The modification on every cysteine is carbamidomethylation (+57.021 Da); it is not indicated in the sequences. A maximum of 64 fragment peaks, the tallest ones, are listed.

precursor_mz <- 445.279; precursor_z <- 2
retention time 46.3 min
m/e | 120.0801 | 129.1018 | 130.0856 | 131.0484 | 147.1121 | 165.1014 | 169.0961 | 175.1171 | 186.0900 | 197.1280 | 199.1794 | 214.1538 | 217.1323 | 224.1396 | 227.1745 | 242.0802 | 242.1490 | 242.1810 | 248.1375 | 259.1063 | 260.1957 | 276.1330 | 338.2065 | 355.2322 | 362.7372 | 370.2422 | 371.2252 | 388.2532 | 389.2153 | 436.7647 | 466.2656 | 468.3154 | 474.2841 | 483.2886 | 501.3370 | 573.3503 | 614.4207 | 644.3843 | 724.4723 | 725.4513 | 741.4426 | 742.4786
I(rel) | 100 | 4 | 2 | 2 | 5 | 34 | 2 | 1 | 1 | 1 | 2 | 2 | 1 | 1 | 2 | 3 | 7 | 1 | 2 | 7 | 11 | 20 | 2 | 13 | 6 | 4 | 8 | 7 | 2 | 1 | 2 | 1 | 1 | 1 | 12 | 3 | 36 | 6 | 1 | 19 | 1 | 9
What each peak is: 120.0801 [imm. F], 129.1018 [y1-H2O], 130.0856 [y1-NH3], 147.1121 [y1], 199.1794 [LL-CO internal], 214.1538 [QL-CO internal], 227.1745 [LL internal], 242.1490 [QL internal], 248.1375 [a2], 259.1063 [b2-NH3], 260.1957 [y2], 276.1330 [b2], 355.2322 [QLL internal], 370.2422 [y3-H2O], 371.2252 [y3-NH3], 388.2532 [y3], 389.2153 [b3], 436.7647 [precursor-NH3^2], 468.3154 [LLQL internal], 483.2886 [QLLQ internal], 501.3370 [y4], 614.4207 [y5], 725.4513 [y6-NH3], 742.4786 [y6]
Shortlist: {"FQLLQLK": 0.99}
Modified residues: none
Elemental formula: C43H72N10O10
Monoisotopic mass: 888.5433 Da
Intensity explained: 80%
Species: Caenorhabditis elegans
Precursor neutral mass: 888.543 Da
Order taken from the database: none

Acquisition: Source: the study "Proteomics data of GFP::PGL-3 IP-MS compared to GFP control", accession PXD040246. Organism: Caenorhabditis elegans. Recorded for this sample: material: embryos; treatment: heat stress (26 °C); extract: GFP-Trap immunoprecipitation. Peptides were produced with trypsin as the protease. Acquisition details: instrument Orbitrap Exploris 480, fragmentation HCD.